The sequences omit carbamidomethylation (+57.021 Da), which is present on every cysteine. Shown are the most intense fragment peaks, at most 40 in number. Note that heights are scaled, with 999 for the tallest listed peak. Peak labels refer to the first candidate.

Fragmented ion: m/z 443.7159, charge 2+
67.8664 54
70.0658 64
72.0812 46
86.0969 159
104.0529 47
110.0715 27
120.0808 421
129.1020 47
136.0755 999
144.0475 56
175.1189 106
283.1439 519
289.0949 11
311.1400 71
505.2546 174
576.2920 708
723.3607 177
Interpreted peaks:
| m/z | ion |
|---|---|
| 86.10 | imm(L/I) |
| 120.08 | imm(F) |
| 136.08 | imm(Y) |
| 175.12 | y1 |
| 283.14 | a2 |
| 289.09 | internal AGC |
| 311.14 | b2 |
| 505.25 | y4 |
| 576.29 | y5 |
| 723.36 | y6 |
Likeliest peptide: YFAGCIR
Match confidence: possible, 50%
Alternatives: YFAGCLR - possible, 50%
Precursor neutral mass: 885.417 Da

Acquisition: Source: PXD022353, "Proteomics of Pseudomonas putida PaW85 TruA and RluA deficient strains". Material from Pseudomonas putida KT2440 was analysed. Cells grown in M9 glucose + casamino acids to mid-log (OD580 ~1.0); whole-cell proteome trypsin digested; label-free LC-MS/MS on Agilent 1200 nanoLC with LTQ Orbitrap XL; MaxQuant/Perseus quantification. Experimental condition: strain: PaW85 (KT2440 isogenic); material: whole cells; genotype: rluA deletion; medium: M9 glucose + casamino acids; time: mid-log phase. Digest: trypsin. The spectra were recorded on LTQ Orbitrap XL.